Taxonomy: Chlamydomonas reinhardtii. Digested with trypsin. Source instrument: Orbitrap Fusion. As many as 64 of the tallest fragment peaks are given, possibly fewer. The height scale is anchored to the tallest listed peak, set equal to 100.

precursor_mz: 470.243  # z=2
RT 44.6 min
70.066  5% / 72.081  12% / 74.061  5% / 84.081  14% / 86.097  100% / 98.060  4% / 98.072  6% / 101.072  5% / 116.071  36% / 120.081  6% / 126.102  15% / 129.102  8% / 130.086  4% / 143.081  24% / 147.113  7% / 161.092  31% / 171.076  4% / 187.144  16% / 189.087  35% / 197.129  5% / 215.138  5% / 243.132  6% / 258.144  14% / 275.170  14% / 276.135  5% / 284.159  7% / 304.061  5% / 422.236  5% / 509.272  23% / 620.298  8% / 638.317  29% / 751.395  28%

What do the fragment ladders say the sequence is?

A precursor at m/z 470.243 with charge 2+ means a neutral mass of 938.471 Da.

y series | from C-terminus | start H2O + H+ (19.018):
y1 147.113: +128.095 = K
y2 275.170: +128.057 = Q
y3 422.236: +147.066 = F
y4 509.272: +87.036 = S
y5 638.317: +129.045 = E
y6 751.395: +113.078 = L/I
The last y ion falls 188.08 short of MH+, which corresponds to possibly S + T

What the steps support is <gap 188.08>LESFQK; they leave the rest open. L stands for leucine or isoleucine, which have the same mass.

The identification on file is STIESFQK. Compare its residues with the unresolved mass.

188.08 Da is ST, whose residues add up to 188.080.
Total: 938.471 Da calculated, 938.471 Da from the precursor.

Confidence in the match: secure
Identified fragments: imm T = 74.061, imm K-17 = 84.081, imm L/I = 86.097, imm Q = 101.072, imm F = 120.081, y1-18 = 129.102, y1-17 = 130.086, y1 = 147.113, a2 = 161.092, b2-18 = 171.076, int. TI-28 = 187.144, b2 = 189.087, int. TI-18 = 197.129, int. TI = 215.138, int. IE = 243.132, y2-17 = 258.144, y2 = 275.170, int. FQ = 276.135, b3-18 = 284.159, y3 = 422.236, y4 = 509.272, y5-18 = 620.298, y5 = 638.317, y6 = 751.395